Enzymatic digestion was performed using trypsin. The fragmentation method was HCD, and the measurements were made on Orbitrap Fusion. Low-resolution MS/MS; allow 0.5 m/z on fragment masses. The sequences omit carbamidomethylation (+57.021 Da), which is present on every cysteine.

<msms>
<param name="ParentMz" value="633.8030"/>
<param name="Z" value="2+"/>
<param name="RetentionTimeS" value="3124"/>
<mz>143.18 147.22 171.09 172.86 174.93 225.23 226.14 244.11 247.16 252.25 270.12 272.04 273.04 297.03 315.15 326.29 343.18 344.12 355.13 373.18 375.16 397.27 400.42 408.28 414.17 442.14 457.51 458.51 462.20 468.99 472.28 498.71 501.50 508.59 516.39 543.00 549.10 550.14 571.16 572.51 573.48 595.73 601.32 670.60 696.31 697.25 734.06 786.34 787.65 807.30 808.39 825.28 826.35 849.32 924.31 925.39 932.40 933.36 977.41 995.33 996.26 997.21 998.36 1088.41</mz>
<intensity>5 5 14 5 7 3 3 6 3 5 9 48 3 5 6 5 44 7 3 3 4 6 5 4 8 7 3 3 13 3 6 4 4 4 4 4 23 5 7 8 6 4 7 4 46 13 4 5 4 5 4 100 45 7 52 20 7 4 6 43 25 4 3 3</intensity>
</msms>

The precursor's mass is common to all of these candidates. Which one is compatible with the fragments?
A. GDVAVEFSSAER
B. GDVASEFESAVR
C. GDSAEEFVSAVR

GDVAVEFSSAER, listed as A. Count the b and y ions that match: 14 for A, 8 for B and 4 for C.

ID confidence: firm, 99%
Peak identities:
- 172.86: b(2)
- 174.93: y(1)
- 244.11: a(3)
- 272.04: b(3)
- 315.15: a(4)
- 343.18: b(4)
- 375.16: y(3)
- 414.17: a(5)
- 442.14: b(5)
- 462.20: y(4)
- 549.10: y(5)
- 550.14: y(5) isotope
- 571.16: b(6)
- 696.31: y(6)
- 697.25: y(6) isotope
- 807.30: y(7)-H2O
- 825.28: y(7)
- 826.35: y(7) isotope
- 924.31: y(8)
- 925.39: y(8) isotope
- 977.41: y(9)-H2O
- 995.33: y(9)
- 996.26: y(9) isotope